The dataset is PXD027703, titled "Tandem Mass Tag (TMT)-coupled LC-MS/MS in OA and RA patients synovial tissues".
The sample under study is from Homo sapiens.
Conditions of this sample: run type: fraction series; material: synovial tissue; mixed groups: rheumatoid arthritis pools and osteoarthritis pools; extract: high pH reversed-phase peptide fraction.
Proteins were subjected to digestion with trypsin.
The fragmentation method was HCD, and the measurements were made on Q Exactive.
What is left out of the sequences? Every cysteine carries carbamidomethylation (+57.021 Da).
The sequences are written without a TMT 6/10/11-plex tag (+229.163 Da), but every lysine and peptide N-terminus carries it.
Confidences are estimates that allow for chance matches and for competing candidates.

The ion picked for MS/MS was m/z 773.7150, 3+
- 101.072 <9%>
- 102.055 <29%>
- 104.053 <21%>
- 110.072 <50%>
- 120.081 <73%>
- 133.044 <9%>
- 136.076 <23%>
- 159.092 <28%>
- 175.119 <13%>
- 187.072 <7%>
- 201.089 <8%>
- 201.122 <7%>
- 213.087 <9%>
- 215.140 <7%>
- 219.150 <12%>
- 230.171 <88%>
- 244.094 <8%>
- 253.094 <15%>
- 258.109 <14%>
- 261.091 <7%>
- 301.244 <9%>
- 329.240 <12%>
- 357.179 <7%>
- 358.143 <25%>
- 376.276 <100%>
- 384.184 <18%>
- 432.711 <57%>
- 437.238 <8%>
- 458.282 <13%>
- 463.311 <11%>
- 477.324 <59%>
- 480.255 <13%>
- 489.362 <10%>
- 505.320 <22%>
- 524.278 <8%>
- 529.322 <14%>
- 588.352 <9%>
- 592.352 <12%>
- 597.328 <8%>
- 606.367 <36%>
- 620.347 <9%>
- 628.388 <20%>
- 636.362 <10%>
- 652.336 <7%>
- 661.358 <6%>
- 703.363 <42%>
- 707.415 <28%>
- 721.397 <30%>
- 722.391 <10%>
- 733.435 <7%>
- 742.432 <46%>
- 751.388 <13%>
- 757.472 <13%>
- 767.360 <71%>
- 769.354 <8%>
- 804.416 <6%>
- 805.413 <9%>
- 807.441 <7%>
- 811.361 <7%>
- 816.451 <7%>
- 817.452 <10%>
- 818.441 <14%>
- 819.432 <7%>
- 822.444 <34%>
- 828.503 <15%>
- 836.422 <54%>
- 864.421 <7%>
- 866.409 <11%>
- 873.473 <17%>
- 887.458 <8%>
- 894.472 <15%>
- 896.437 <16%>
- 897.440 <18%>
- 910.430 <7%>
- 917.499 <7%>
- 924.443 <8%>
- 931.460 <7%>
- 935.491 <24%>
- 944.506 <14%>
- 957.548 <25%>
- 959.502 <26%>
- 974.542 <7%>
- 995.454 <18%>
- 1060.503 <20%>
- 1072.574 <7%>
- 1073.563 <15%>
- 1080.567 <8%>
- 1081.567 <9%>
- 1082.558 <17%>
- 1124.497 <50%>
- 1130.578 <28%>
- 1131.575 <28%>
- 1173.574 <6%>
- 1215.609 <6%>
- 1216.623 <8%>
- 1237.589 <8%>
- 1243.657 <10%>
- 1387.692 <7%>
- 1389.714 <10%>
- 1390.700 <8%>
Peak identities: immonium Q = 101.07; immonium E = 102.06; immonium M = 104.05; immonium F = 120.08; cleaved tag = 230.17; internal PME = 358.14; y1 = 376.28; y2 = 477.32; b2 = 524.28; y3-H2O = 588.35; y3 = 606.37; b3 = 652.34; b4-CH4SO = 703.36; y4 = 721.40; b4 = 767.36; y5 = 836.42; b5 = 864.42; b6-CH4SO = 931.46; y6 = 935.49; b6 = 995.45; b7-CH4SO = 1060.50; y7 = 1082.56; b7 = 1124.50; b8 = 1237.59
Proposed peptide: FM[Oxidation]QDPMEIFVDDETK
Probability: 99%
Modifications: oxidation on M2 | Elemental formula: C97[13C]8H161N19[15N]2O33S2 | Calculated mass: 2318.1216 Da | Intensity explained: 44% | Cleavages seen: 13 of 14 | Species: Homo sapiens | Measured neutral mass: 2318.123 Da | Residues the ladder does not order: F1-M2
Apparently also in the isolation window: VVSLEAELQDISSQESK (3+, m/z 774.09): y2 = 463.31; y3 = 592.35; b5 = 757.47; y5 = 807.44; b6 = 828.50; y6 = 894.47; b7 = 957.55